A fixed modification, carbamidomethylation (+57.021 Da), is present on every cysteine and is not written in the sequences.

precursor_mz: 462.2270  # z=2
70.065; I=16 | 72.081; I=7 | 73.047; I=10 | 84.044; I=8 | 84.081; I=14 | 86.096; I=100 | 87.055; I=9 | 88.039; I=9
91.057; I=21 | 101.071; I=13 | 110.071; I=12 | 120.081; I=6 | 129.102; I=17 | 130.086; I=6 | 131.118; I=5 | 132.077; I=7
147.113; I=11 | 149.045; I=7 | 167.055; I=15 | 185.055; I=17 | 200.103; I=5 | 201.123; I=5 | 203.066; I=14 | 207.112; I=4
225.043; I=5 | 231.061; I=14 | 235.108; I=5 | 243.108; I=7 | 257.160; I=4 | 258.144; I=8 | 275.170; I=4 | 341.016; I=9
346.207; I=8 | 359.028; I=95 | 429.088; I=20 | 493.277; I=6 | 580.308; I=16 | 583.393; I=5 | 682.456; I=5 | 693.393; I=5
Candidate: DDLSFAQK [almost certain, 99%]
Modified residues: none; Molecular formula: C40H62N10O15; Calculated mass: 922.4396 Da; Precursor mass error: -0.2 ppm; Explained intensity: 47%; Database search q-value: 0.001; Neutral mass: 922.439 Da
What each peak is: [(84.044, "imm. Q-NH3"), (84.081, "imm. K-NH3"), (86.096, "imm. L/I"), (88.039, "a1+"), (101.071, "imm. Q"), (120.081, "imm. F"), (129.102, "y1-H2O+"), (130.086, "y1-NH3+"), (147.113, "y1+"), (203.066, "a2+"), (231.061, "b2+"), (257.160, "y2-H2O+"), (258.144, "y2-NH3+"), (275.170, "y2+"), (346.207, "y3+"), (493.277, "y4+"), (580.308, "y5+"), (693.393, "y6+")]

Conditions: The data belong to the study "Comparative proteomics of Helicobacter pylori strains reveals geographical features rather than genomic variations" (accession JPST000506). Conditions of this sample: organism: Helicobacter pylori. Protease used: trypsin.